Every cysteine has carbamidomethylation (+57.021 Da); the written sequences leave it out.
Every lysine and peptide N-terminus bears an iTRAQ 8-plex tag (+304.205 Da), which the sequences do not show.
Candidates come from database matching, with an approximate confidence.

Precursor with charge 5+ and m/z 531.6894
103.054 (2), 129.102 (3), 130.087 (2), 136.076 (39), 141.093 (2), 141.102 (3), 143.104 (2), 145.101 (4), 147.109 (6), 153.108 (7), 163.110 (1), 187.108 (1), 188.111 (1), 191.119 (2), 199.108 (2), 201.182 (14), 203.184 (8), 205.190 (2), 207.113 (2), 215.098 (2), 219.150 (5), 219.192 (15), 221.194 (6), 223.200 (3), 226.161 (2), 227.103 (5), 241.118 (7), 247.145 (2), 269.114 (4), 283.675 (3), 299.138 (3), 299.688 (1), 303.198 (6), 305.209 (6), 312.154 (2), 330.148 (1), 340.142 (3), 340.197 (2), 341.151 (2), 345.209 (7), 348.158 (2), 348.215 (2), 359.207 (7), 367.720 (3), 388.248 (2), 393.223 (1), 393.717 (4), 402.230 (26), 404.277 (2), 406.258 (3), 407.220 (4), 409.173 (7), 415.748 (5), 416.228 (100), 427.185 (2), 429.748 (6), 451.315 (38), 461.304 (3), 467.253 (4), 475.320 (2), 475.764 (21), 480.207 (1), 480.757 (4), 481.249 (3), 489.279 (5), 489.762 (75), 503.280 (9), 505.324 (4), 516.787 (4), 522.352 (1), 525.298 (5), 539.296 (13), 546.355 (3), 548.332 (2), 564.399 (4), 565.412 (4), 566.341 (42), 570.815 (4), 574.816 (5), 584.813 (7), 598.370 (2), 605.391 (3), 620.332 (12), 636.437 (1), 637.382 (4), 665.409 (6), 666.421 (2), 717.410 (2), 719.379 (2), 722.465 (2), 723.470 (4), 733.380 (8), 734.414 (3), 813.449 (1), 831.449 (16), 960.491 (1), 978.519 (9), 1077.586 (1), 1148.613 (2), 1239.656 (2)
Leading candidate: RHPYFYAPELLYYAN(+0.98)K
Est. probability: 0.99
Mods: deamidation on N15
Elemental formula: C114[13C]14H184N28[15N]2O31
Calculated mass: 2653.4154 Da
Precursor mass error: -1.8 ppm
Explained intensity: 26%
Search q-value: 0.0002
Observed mass: 2653.411 Da
Residues whose order the peaks leave open: R1-H2, P8-E9, L10-Y13
Peaks accounted for: y1 (451.315); y1++ (226.161); y2 (566.341); y2++ (283.675); y3 (637.382); b2 (598.370); b2++ (299.688); b3++ (348.215); b4++ (429.748); b5++ (503.280); b6++ (584.813); b7 (1239.656); b7++ (620.332); b9++ (733.380); y2-H2O (548.332); immonium Y (136.076); intact tag (305.209)

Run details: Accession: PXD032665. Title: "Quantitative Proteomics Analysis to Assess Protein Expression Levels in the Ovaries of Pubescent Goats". Derived from Capra hircus. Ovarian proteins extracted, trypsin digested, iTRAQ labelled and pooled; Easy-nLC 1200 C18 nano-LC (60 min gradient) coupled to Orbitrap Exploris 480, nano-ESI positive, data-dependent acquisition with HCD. Sample details: strain: Anhui white goat; material: ovary; itraq mix: prepubertal and pubertal ovaries. Enzyme: trypsin.